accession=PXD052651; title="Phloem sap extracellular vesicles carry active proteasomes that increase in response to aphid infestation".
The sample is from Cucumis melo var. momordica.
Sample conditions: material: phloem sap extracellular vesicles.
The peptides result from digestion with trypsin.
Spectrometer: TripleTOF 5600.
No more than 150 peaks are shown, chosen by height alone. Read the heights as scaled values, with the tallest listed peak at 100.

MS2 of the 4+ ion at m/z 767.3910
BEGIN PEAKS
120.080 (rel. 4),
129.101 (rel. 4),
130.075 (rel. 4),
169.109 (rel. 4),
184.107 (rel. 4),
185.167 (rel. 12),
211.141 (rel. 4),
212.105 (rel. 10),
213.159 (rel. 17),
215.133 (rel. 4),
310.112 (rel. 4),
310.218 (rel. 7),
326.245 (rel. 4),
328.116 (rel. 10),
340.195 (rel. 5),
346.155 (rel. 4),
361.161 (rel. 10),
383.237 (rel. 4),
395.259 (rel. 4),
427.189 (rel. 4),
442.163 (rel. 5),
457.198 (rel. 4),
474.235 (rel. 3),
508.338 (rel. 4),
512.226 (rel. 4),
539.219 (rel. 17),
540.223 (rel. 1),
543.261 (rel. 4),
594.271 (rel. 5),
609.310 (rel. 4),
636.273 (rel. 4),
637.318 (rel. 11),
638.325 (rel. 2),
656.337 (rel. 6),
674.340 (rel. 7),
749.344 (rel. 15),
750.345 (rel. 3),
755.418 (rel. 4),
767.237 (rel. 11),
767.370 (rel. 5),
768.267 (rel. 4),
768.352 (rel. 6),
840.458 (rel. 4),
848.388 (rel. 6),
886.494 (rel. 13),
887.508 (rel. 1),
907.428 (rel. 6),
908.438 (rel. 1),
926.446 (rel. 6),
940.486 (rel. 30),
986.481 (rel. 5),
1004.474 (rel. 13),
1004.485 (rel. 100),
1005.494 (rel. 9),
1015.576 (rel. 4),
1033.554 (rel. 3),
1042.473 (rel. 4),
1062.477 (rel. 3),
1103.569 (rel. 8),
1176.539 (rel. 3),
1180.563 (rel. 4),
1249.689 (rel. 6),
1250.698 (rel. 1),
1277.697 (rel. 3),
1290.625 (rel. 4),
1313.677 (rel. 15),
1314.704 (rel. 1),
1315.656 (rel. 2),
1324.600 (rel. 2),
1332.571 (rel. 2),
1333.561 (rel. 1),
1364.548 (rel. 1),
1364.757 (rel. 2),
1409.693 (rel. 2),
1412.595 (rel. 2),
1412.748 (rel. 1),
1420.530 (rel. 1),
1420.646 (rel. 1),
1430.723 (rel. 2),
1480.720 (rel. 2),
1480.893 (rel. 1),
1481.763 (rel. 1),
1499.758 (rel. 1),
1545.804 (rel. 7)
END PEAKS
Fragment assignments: y4 (594.27) | y7 (907.43) | y8 (1004.49) | y9 (1103.57) | y11 (1313.68) | y16 2+ (926.45) | b2 (213.16) | b3 (326.25) | b8 (886.49) | y1-H2O (129.10) | y8-CH4SO (940.49) | y8-H2O (986.48) | y11-CH4SO (1249.69) | b4-H2O (395.26) | b7-H2O (755.42) | a2 (185.17) | internal PDD (328.12) | internal LSIC(+57.02) (474.24) | internal PDDPLV (637.32) | internal PDDPLV 13C (638.33) | y7 13C (908.44) | y8 13C (1005.49) | y11-CH4SO 13C (1250.70)
Assignment: VLLSIC(+57.02)SLLTDPNPDDPLVPEIAHM(+15.99)YK (0.90)
Mods: carbamidomethylation on C6 and oxidation on M25 | Molecular formula: C137H220N32O43S2 | Monoisotopic mass: 3065.5453 Da | Precursor error: -3.4 ppm | Matched intensity: 53% | Bonds covered: 9 of 26